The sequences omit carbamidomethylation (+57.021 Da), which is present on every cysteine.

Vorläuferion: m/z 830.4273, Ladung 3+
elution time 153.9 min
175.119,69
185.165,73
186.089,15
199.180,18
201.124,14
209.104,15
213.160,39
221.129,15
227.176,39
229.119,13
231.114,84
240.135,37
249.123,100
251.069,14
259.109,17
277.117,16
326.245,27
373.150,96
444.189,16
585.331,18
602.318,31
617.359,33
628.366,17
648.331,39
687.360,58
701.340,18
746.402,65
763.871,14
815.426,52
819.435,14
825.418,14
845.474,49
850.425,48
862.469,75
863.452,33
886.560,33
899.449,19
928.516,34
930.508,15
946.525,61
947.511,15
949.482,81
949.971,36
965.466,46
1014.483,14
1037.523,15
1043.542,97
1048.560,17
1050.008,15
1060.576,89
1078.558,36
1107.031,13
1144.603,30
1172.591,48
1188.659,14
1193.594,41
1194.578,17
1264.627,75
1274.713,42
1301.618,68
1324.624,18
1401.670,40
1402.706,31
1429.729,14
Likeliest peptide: VSRLETELDEEKNTVELLTDR, probability 99%
Modifications: none | Bond coverage: 12 of 20 | Taxon: Homo sapiens
Annotation: 175.119 [y1]; 617.359 [y5]; 746.402 [y6]; 845.474 [y7]; 946.525 [y8]; 1060.576 [y9]; 1188.659 [y10]; 585.331 [b5]; 815.426 [b7]; 928.516 [b8]; 1043.542 [b9]; 1172.591 [b10]; 1301.618 [b11]; 1429.729 [b12]; 763.871 [b13-NH3^2]; 863.452 [b15-H2O^2]

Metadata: The sample was obtained from Homo sapiens. Recorded for this sample: material: colon mucosa biopsy; clinical group: rheumatoid arthritis, gastrointestinal healthy; method: label-free LC-MS/MS, Q Exactive Plus, positive DDA. Proteolysis: trypsin. The method of fragmentation was HCD.